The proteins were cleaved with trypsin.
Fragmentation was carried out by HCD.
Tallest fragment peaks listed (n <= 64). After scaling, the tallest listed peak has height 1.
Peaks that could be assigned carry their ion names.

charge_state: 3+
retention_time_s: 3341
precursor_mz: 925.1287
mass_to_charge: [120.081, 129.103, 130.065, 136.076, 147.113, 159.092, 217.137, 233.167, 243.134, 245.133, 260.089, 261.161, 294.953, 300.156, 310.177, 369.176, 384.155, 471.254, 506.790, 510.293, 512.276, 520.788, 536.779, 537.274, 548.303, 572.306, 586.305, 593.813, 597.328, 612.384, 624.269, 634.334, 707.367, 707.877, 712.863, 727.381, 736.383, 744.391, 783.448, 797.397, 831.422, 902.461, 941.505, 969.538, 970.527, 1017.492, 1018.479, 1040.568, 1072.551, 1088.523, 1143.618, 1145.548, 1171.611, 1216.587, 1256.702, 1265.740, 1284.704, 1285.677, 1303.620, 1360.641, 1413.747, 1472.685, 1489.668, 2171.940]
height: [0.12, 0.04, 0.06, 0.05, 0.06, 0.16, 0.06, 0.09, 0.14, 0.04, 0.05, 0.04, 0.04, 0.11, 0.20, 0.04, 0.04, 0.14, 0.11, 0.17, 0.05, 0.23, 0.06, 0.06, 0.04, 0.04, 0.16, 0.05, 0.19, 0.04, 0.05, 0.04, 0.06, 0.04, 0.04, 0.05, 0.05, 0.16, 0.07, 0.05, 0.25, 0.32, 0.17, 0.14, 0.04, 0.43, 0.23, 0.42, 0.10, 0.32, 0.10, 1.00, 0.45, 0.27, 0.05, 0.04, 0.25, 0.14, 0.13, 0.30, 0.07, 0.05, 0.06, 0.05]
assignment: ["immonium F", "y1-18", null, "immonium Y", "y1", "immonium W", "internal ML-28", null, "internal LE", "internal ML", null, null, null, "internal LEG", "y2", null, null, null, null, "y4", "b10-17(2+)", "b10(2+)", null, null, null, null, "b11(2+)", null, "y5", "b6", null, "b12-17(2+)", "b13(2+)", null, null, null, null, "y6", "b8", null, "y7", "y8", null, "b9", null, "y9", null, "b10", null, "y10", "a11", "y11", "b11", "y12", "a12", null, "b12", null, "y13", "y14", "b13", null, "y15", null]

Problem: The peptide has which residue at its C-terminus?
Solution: That is lysine (K).

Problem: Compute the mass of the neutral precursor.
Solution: 2772.364 Da; that is (m/z − 1.00728) times 3.

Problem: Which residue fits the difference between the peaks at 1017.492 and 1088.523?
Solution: Measured gap 71.031 versus residue mass 71.037: a match to alanine (A).

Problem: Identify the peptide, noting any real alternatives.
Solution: VSGVLRGNWAMLEGSAGADASFSSLYK (99%)

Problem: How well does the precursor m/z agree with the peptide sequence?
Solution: The theoretical m/z is 925.1253, which gives an error of +3.7 ppm.

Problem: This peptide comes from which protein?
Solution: tRNA (guanine-N(7)-)-methyltransferase non-catalytic subunit WDR4 (WDR4, P57081), residues 336 to 362.